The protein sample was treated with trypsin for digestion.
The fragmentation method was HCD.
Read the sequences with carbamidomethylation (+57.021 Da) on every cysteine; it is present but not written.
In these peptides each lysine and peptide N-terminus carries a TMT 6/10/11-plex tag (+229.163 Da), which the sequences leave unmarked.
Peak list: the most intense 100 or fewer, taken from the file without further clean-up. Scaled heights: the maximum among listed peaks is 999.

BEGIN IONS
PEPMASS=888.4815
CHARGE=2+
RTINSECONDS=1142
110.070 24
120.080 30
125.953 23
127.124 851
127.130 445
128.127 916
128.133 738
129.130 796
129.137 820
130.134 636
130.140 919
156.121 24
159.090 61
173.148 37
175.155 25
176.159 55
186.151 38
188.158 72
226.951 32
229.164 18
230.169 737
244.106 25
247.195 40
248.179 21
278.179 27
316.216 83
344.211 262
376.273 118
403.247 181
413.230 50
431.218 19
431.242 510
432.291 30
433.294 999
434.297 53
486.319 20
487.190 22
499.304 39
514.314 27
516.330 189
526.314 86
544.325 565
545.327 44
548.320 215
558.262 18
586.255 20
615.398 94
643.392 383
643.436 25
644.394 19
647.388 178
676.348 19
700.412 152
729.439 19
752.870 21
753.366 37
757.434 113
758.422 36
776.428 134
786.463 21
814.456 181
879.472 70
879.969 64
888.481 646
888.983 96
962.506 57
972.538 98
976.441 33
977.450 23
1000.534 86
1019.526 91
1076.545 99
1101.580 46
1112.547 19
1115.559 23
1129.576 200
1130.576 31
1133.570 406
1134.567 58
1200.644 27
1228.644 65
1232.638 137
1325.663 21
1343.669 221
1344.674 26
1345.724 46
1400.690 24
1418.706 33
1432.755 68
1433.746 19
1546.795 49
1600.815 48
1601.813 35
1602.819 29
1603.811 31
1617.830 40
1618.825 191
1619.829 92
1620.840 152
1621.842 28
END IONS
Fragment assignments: tag reporter at 127.124, tag reporter at 127.130, tag reporter at 128.127, tag reporter at 128.133, tag reporter at 129.130, tag reporter at 129.137, tag reporter at 130.134, tag reporter at 130.140, imm. W at 159.090, cleaved tag at 230.169, int GW at 244.106, a1 at 316.216, b1 at 344.211, y1 at 376.273, a2 at 403.247, b2-H2O at 413.230, b2 at 431.242, y2 at 433.294, y2 13C at 434.297, a3 at 516.330, b3-H2O at 526.314, b3 at 544.325, b3 13C at 545.327, y3 at 548.320, a4 at 615.398, b4 at 643.392, b4 13C at 644.394, y4 at 647.388, b5 at 700.412, a6 at 729.439, b6 at 757.434, y5-H2O at 758.422, y5 at 776.428, a7 at 786.463, b7 at 814.456, p-H2O²⁺ at 879.472, p-H2O²⁺ 13C at 879.969, p²⁺ at 888.481, p²⁺ 13C at 888.983, y6 at 962.506, a8 at 972.538, b8 at 1000.534, y7 at 1019.526, y8 at 1076.545, a9 at 1101.580, b9-NH3 at 1112.547, y9-H2O at 1115.559, b9 at 1129.576, b9 13C at 1130.576, y9 at 1133.570, y9 13C at 1134.567, a10 at 1200.644, b10 at 1228.644, y10 at 1232.638, b11-H2O at 1325.663, b11 at 1343.669, b11 13C at 1344.674, y11 at 1345.724, b12 at 1400.690, y12 at 1432.755, y12 13C at 1433.746
Suggested sequence: NSLVGGGWEVDGK
Estimated confidence: very strong
Other contenders: none in contention
Share of listed intensity explained: 90%
Backbone bonds with an ion: 12 of 12
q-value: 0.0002